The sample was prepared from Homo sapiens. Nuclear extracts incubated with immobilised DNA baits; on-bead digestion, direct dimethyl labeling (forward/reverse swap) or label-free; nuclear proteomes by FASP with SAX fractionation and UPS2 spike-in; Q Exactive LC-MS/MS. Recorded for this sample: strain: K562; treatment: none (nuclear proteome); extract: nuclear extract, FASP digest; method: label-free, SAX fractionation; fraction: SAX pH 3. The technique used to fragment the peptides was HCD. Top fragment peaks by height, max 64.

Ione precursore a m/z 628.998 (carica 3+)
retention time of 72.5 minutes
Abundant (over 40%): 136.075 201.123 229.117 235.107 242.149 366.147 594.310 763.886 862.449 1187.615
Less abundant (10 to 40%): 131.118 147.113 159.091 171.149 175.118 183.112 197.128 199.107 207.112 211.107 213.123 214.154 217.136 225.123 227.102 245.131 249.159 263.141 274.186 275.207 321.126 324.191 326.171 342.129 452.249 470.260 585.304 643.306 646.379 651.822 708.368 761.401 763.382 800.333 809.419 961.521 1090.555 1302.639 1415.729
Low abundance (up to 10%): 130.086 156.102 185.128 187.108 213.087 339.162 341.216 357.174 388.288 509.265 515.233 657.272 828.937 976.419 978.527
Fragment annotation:
* 147.113 = y1
* 275.207 = y2
* 388.288 = y3
* 646.379 = y5
* 761.401 = y6
* 862.449 = y7
* 961.521 = y8
* 1090.555 = y9
* 1187.615 = y10
* 594.310 = y10²⁺
* 1302.639 = y11
* 651.822 = y11²⁺
* 1415.729 = y12
* 708.368 = y12²⁺
* 828.937 = y14²⁺
* 229.117 = b2
* 470.260 = b4
* 130.086 = y1-NH3
* 585.304 = y10-H2O²⁺
* 643.306 = y11-NH3²⁺
* 763.382 = y13-H2O²⁺
* 763.886 = y13-NH3²⁺
* 211.107 = b2-H2O
* 324.191 = b3-H2O
* 452.249 = b4-H2O
* 201.123 = a2
* 199.107 = int PE-CO
* 213.087 = int DP
* 214.154 = int LQ-CO
* 227.102 = int PE
* 242.149 = int LQ
* 326.171 = int IDP
* 341.216 = int VLQ
* 342.129 = int DPE
* 357.174 = int QID
Rank 1: EVLQIDPEVTDEEIKK
Estimated confidence: 0.99
Mods: none | Molecular formula: C82H137N19O31 | Observed mass: 1883.972 Da | Order not shown by the fragments: E1-V2, L3-Q4